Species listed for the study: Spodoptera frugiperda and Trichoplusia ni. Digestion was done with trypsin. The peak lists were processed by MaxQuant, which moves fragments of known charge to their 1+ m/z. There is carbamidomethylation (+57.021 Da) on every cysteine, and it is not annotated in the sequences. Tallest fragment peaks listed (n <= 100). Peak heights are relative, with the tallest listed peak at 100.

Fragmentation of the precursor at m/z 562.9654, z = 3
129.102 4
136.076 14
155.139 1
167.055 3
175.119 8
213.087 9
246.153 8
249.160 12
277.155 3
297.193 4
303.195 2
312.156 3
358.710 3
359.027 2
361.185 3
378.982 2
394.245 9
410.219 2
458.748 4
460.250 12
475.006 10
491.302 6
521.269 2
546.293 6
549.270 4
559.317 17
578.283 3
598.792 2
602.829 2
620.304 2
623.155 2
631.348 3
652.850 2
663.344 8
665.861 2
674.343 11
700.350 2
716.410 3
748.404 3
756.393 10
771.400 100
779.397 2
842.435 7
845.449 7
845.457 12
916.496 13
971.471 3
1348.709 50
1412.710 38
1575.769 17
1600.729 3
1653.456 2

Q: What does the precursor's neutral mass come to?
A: The m/z less the proton mass (1.00728), all multiplied by 3, is 1685.874 Da.

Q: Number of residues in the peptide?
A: 16 residues in total.

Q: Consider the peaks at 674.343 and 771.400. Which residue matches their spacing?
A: The difference is 97.057, which corresponds to proline (P), residue mass 97.053.

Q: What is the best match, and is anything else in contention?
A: KPAPPPQEAPDVVADR
Confidence in the match: confident, 99%

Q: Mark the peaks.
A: 175.119 y1 | 213.087 internal PD | 246.153 b5++ | 297.193 b3 | 312.156 internal PDV | 358.710 b7++ | 361.185 y3 | 394.245 b4 | 458.748 b9++ | 460.250 y4 | 491.302 b5 | 549.270 internal PPPQE | 559.317 y5 | 598.792 y11++ | 620.304 internal PPPQEA | 674.343 y6 | 716.410 b7 | 771.400 y7 | 842.435 y8 | 845.449 b8 | 916.496 b9 | 971.471 y9

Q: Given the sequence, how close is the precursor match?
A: Calc. m/z 562.9652, error +0.4 ppm.

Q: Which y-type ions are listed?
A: y1, y3, y4, y5, y6, y7, y8, y9 and y11.

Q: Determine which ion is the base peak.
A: At m/z 771.400 the ion is y7, which denotes the last 7 residues (PDVVADR), charge 1+.

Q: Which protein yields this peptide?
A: Uncharacterized protein LOC113496765 (LOC113496765, A0A7E5VU75, Trichoplusia ni), residues 1052 to 1067 (other genes whose proteins hold it: 1).